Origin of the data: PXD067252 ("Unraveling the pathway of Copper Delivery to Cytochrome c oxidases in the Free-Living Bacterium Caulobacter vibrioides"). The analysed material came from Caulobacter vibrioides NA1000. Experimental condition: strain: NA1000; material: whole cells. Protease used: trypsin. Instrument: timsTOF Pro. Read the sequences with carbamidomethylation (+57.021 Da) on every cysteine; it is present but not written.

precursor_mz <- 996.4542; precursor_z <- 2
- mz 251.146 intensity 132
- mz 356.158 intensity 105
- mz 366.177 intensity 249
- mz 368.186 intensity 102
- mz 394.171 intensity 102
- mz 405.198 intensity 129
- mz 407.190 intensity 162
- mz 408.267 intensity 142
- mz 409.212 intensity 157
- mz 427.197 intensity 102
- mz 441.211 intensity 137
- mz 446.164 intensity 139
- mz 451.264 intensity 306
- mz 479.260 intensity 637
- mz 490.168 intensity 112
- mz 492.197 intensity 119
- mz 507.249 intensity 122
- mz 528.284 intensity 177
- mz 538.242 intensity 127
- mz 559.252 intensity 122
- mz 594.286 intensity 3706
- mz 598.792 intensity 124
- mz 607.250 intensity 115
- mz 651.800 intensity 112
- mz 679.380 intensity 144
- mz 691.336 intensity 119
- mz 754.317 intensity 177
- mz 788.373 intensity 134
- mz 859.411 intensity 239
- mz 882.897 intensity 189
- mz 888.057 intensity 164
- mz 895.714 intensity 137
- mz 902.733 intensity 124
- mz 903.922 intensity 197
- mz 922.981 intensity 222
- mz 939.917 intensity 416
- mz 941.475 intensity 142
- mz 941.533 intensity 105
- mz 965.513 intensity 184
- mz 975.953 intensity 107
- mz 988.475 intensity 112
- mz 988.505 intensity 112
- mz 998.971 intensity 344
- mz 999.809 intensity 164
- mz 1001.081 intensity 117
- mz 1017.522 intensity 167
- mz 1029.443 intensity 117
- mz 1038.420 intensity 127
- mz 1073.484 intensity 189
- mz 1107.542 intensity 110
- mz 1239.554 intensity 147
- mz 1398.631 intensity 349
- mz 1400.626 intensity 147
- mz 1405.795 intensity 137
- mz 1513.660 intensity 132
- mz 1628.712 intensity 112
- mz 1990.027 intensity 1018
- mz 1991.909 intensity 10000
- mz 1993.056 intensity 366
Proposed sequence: LHDIDPPMTAFFEDSEK, almost certain, 99%
Modifications: none
Formula: C89H130N20O30S
Monoisotopic mass: 1990.8982 Da
Precursor error: -2.2 ppm
Backbone bonds with an ion: 9 of 16
Species: Caulobacter vibrioides
Precursor neutral mass: 1990.894 Da
Peak identities:
251.146,b2
366.177,b3
427.197,PPMT internal
451.264,a4
479.260,b4
594.286,b5
607.250,y5
691.336,b6
754.317,y6
939.917,y16^2
1073.484,y9
1398.631,y12
1513.660,y13
1991.909,parent